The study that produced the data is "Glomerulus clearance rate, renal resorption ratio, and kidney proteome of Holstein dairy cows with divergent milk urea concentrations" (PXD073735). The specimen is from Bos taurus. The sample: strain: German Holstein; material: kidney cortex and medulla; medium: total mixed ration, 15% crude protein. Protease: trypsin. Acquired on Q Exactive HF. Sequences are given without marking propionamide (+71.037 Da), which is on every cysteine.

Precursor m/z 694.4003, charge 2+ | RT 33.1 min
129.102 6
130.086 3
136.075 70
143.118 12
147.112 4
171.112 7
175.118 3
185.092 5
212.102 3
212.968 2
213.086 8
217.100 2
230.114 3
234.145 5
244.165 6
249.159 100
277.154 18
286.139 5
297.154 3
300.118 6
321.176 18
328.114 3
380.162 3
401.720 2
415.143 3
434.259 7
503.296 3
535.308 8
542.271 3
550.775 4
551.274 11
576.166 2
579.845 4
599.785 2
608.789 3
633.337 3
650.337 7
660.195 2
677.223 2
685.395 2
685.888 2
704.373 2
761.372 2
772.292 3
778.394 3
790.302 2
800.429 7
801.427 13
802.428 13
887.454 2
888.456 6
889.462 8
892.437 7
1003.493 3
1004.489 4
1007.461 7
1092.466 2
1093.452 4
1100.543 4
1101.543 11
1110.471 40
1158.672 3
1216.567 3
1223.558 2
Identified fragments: none made
Top candidate: no reliable match